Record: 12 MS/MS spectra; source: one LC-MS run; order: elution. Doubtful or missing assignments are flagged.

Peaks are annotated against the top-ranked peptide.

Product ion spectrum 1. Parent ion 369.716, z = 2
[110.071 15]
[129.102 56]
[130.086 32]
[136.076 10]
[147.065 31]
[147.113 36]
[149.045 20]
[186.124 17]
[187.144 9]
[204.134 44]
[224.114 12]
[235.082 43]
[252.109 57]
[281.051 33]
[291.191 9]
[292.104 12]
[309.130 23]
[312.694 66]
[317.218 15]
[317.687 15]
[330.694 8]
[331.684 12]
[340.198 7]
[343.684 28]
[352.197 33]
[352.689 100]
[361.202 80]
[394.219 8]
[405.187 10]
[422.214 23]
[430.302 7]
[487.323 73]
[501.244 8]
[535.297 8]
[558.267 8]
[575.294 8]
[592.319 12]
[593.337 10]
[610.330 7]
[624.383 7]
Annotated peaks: 361.202: p-NH3++ | 487.323: y5+ | 312.694: y6++ | 252.109: b2+ | 129.102: y1-H2O+ | 204.134: y2+ | 235.082: b2-NH3+ | 147.113: y1+ | 130.086: y1-NH3+ | 309.130: b3+ | 422.214: b4+ | 186.124: y2-H2O+ | 317.218: y3+ | 110.071: imm. H | 592.319: b6+ | 292.104: b3-NH3+ | 224.114: a2+ | 405.187: b4-NH3+ | 575.294: b6-NH3+ | 394.219: a4+ | 535.297: b5+ | 430.302: y4+ | 624.383: y6+
Proposed peptides: {"NHGILGK": "firm, 99%"}
Intensity explained: 65%

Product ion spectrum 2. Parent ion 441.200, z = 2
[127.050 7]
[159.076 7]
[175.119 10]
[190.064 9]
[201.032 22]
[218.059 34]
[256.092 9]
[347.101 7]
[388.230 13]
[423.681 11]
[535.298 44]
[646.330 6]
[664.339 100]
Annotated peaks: 664.339: y5+ | 535.298: y4+ | 218.059: b2+ | 388.230: y3+ | 175.119: y1+ | 190.064: a2+ | 347.101: b3+ | 646.330: y5-H2O+
Proposed peptides: {"GC(+57.02)EFNVR": "firm, 98%"}
Intensity explained: 80%

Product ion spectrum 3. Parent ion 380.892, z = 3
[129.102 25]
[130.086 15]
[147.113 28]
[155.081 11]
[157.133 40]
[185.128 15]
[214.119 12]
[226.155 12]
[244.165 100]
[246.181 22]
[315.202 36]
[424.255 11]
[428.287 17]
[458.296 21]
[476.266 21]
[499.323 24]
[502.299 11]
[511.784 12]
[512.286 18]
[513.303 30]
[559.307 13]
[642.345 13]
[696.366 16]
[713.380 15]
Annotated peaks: 244.165: y2+ | 157.133: int. LA-CO | 315.202: y3+ | 513.303: b5+ | 147.113: y1+ | 129.102: y1-H2O+ | 499.323: y5+ | 428.287: y4+ | 130.086: y1-NH3+ | 185.128: int. LA | 713.380: b7+ | 642.345: b6+ | 226.155: y2-H2O+ | 424.255: b4-H2O+
Proposed peptides: {"KLAEAEALAPK": "fair, 75%", "KLAEAEAIAPK": "speculative, 25%"}

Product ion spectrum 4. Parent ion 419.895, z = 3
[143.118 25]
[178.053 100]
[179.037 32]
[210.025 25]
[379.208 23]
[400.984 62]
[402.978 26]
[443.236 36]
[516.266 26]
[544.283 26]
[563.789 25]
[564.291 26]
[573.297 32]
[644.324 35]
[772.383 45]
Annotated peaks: 772.383: y6+ | 443.236: y7++ | 644.324: y5+ | 516.266: y4+ | 564.291: y10-H2O++ isotope | 544.283: y9++ | 143.118: a2+ | 563.789: y10-H2O++ | 379.208: y3+
Proposed peptides: {"LGTTLQQHFGR": "firm, 99%"}
Intensity explained: 49%

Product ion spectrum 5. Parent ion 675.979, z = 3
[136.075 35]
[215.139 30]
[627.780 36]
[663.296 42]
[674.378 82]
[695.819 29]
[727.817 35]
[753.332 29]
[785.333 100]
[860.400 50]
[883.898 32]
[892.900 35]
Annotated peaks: 785.333: y13++ | 663.296: y11++ | 627.780: y10++ | 727.817: y12++ | 883.898: y15-NH3++ | 215.139: a2+ | 753.332: y13-CH4SO++ | 695.819: b12++
Proposed peptides: {"ELTIDEAGFEREM(+15.99)DAQR": "good, 90%"}
Intensity explained: 62%

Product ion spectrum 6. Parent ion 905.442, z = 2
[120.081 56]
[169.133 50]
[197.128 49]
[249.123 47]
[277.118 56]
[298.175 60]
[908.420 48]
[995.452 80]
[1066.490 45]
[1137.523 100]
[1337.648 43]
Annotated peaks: 1137.523: y11+ | 995.452: y9+ | 298.175: int. PVT | 277.118: b2+ | 120.081: imm. F | 169.133: int. PV-CO | 197.128: int. PV | 908.420: y8+ | 249.123: a2+ | 1066.490: y10+ | 1337.648: y13+
Proposed peptides: {"FEPVTVAASAGQYENAR": "good, 90%"}
Intensity explained: 100%

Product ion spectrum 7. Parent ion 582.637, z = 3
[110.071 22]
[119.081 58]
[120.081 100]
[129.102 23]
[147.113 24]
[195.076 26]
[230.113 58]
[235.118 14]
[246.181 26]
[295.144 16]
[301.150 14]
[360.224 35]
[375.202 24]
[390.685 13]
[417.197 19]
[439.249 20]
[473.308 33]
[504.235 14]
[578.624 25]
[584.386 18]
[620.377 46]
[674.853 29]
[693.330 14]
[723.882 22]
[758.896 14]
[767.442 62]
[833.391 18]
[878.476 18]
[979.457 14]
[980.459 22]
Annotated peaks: 120.081: imm. F | 767.442: y6+ | 230.113: b2+ | 620.377: y5+ | 360.224: y3+ | 473.308: y4+ | 674.853: y12++ | 246.181: y2+ | 375.202: int. FIN | 147.113: y1+ | 129.102: y1-H2O+ | 110.071: imm. H | 417.197: b9-H2O++ | 878.476: y7-NH3+ | 833.391: b9-H2O+ | 295.144: int. FF | 979.457: b10+ | 235.118: int. PH | 758.896: y14++ | 301.150: b3+ | 693.330: b7+ | 390.685: b8++
Proposed peptides: {"TQAPHSASAQFFINVK": "firm, 99%"}
Intensity explained: 76%

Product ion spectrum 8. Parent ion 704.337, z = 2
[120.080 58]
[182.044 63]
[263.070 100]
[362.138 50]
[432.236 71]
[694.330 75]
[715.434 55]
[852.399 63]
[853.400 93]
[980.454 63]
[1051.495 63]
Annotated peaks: 694.330: y5+ | 432.236: y3+ | 852.399: y7+ | 980.454: y8+ | 1051.495: y9+ | 120.080: imm. F
Proposed peptides: {"IDQAQSAFDAWR": "good, 90%"}
Intensity explained: 52%

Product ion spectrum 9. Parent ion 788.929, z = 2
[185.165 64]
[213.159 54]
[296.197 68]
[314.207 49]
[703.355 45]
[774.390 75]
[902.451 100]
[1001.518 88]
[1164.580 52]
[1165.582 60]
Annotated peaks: 902.451: y8+ | 1001.518: y9+ | 774.390: y7+ | 296.197: b3-H2O+ | 185.165: a2+ | 1165.582: y10+ isotope | 213.159: b2+ | 1164.580: y10+ | 314.207: b3+ | 703.355: y6+
Proposed peptides: {"LVTVYVQASPLAC(+57.02)R": "tentative, 50%", "LVTVYVQASPIAC(+57.02)R": "tentative, 50%"}

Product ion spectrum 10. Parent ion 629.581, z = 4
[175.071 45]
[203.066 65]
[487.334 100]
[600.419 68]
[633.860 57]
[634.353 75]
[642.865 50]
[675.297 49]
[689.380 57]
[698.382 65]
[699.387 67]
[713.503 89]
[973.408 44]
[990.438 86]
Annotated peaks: 487.334: y4+ | 713.503: y6+ | 990.438: b9+ | 634.353: y11-NH3++ | 600.419: y5+ | 203.066: b2+ | 698.382: y12-NH3++ | 633.860: y11-H2O++ | 642.865: y11++ | 175.071: a2+ | 973.408: b9-NH3+
Proposed peptides: {"SDLKTDSQDLQQEENALIALRK": "good, 90%"}
Intensity explained: 81%

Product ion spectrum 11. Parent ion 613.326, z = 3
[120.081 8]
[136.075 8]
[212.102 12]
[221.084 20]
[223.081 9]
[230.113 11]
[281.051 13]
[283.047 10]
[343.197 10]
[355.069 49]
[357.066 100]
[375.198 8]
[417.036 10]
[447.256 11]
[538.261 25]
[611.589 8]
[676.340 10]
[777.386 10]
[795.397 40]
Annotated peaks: 795.397: y7+ | 538.261: y4+ | 212.102: b3-H2O+ | 230.113: b3+ | 343.197: b4+ | 777.386: y7-H2O+ | 375.198: y3+ | 136.075: imm. Y
Proposed peptides: {"GTALITGASTGIGSIYAER": "good, 90%"}
Intensity explained: 33%

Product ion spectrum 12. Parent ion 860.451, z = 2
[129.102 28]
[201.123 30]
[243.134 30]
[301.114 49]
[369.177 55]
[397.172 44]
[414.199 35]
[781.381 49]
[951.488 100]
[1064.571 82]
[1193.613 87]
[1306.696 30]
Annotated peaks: 951.488: y9+ | 1193.613: y11+ | 1064.571: y10+ | 781.381: y7+ | 301.114: b3+ | 397.172: b4-NH3+ | 414.199: b4+ | 243.134: int. IE | 1306.696: y12+
Proposed peptides: {"QGDIIELGITATEFGR": "good, 90%"}
Intensity explained: 82%

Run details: The sample: material: biological traces on historical clothing; extract: SDS-PAGE single band, trypsin digest. The proteins underwent trypsin digestion. MS/MS acquired on Orbitrap Astral.